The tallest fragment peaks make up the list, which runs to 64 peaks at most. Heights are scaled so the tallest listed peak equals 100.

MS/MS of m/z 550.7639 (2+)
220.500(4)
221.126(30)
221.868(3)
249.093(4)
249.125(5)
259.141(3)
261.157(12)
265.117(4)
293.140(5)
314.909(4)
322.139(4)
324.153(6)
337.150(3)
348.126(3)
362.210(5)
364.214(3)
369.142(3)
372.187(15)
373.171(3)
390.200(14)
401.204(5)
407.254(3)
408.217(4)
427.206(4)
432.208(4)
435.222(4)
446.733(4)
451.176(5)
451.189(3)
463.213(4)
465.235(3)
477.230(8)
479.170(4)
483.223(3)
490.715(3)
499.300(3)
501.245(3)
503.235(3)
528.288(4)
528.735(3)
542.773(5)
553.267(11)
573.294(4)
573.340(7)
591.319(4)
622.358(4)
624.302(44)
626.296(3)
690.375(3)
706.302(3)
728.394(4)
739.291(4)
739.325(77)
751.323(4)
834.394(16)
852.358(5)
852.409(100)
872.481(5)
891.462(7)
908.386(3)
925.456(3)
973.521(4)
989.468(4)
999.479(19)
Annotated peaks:
852.41 → y_7
739.33 → y_6
624.30 → y_5
221.13 → a_2
999.48 → y_8
834.39 → y_7-H2O
372.19 → y_3-H2O
390.20 → y_3
261.16 → y_2
553.27 → y_4
477.23 → b_4
249.13 → b_2
362.21 → b_3
373.17 → y_3-NH3
Proposed peptide: TFLDAYENK
Assignment confidence: 99%
Modified residues: none
Elemental formula: C50H73N11O17
Share of listed intensity explained: 65%
Bond coverage: 7 of 8

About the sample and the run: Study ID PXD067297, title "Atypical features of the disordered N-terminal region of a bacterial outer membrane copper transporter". Organism: Caulobacter vibrioides NA1000. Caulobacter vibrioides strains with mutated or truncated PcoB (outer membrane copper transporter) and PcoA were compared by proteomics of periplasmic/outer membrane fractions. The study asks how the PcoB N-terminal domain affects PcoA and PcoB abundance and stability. Sample details: strain: NA1000; medium: PYE. The peptides come from proteins digested with trypsin. For these measurements the instrument was timsTOF Pro.